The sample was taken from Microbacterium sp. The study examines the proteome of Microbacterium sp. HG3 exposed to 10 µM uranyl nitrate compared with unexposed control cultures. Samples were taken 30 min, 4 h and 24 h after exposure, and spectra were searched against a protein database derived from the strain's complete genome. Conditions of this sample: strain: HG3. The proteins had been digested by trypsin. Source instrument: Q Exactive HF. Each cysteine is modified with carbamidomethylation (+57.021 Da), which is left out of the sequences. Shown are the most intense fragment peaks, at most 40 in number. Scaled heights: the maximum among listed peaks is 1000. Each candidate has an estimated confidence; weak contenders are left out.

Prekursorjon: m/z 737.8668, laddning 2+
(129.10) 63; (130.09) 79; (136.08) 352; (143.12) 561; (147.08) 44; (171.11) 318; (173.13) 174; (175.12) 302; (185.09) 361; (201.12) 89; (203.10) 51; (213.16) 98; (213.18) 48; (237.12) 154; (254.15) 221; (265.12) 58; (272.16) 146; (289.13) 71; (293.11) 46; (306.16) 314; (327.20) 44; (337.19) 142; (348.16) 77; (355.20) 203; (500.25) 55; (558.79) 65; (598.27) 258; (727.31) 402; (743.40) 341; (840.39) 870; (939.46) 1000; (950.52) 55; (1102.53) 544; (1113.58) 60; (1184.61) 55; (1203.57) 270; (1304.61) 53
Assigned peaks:
175.12 → y1
306.16 → y2
598.27 → y4
727.31 → y5
840.39 → y6
939.46 → y7
1102.53 → y8
1203.57 → y9
1304.61 → y10
171.11 → b2
272.16 → b3
289.13 → y2-NH3
254.15 → b3-H2O
355.20 → b4-H2O
143.12 → a2
185.09 → internal-TT-H2O
203.10 → internal-TT
237.12 → internal-TY-CO
265.12 → internal-TY
293.11 → internal-EY
136.08 → imm Y
Possible peptides:
1. GLTTYVIEYEMR, probability 0.99
Mods: none | Calculated monoisotopic mass: 1473.7174 Da | Error: +1.1 ppm | Share of listed intensity explained: 82% | Cleavages seen: 9 of 11 | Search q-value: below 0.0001 | Neutral mass: 1473.719 Da | Residues whose order the peaks leave open: G1-L2, Y9-E10